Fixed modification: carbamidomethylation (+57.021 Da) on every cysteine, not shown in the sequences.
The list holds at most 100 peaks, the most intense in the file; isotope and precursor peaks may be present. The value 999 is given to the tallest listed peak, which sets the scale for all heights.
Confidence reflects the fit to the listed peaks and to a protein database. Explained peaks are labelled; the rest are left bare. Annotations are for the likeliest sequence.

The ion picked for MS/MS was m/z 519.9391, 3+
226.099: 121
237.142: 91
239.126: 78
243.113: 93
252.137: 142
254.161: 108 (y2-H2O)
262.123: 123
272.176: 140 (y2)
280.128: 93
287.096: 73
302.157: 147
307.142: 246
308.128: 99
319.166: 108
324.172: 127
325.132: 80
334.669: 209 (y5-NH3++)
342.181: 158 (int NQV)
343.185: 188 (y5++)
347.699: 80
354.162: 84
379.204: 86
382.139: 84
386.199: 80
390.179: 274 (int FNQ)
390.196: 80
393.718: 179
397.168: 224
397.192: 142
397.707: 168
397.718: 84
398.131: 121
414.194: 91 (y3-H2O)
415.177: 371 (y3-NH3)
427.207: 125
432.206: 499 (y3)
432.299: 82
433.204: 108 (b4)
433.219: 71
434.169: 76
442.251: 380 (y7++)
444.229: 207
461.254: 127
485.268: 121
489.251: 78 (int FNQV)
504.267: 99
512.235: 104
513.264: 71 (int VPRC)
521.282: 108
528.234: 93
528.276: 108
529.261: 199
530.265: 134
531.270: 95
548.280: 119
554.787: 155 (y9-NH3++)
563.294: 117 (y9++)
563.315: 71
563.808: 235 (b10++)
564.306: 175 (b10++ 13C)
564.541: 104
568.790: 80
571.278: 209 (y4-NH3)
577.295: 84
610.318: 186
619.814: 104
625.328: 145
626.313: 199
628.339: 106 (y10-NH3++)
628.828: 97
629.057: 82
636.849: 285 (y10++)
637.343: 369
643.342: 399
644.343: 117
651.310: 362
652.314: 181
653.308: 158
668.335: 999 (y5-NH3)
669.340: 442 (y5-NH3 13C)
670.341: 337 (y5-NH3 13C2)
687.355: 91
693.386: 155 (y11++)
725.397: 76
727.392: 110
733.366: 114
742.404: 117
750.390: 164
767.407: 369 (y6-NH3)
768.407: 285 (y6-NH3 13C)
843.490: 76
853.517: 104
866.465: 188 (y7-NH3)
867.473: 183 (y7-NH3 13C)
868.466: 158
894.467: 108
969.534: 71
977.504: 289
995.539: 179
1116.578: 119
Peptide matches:
  GDIFNQVVPRCPR: 99%
Chemical formula: C67H108N22O19S; Backbone bonds with an ion: 7 of 12; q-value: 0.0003; Protein match: NAD-dependent protein deacetylase sirtuin-1 (SIRT1, Q96EB6); Position in protein: 385-397

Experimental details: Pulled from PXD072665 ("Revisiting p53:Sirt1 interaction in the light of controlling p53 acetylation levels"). This one is from Homo sapiens. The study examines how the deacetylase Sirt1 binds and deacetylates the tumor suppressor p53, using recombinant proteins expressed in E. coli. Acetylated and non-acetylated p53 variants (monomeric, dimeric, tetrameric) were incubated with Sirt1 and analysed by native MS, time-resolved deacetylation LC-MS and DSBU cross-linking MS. Experimental condition: material: recombinant Sirt1; treatment: DSBU cross-linking; extract: AspN and trypsin digest. Proteins were subjected to digestion with trypsin.